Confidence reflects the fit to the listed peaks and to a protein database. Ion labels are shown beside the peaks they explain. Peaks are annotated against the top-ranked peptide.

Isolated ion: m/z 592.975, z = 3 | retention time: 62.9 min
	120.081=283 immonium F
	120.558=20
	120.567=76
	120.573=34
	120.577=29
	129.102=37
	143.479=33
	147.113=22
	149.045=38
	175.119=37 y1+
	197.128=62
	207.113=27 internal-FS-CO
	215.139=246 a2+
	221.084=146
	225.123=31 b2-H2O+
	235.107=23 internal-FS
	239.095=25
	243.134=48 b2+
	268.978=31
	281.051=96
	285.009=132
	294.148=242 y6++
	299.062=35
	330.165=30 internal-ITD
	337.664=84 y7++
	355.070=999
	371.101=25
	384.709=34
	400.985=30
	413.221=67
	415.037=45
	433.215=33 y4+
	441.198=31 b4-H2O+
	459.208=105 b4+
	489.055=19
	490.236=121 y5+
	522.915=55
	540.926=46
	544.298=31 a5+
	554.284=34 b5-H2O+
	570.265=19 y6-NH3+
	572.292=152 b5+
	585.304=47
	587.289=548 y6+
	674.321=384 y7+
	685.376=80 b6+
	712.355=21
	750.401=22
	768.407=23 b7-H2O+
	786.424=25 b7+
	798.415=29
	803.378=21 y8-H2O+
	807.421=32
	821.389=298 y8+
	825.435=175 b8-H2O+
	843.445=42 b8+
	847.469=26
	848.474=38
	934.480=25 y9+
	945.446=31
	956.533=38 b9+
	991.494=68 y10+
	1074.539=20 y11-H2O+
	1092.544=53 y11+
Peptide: (ac)-SITDILTGLFSPGSGNR (85%); another sequence or form (15%)
Explained intensity: 59%
Bond coverage: 12 of 16
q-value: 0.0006
From protein: Condensin complex subunit 1 (dpy-28, Q9U2M1)
Taxon: Caenorhabditis elegans

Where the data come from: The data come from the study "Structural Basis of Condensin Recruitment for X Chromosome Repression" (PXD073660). Origin (species): Caenorhabditis elegans. Recorded for this sample: treatment: BS3 cross-linking; dose: 0.5 mM BS3; extract: in-gel trypsin digest of cross-linked bands. For digestion, trypsin was used. The peptides were measured on Orbitrap Ascend.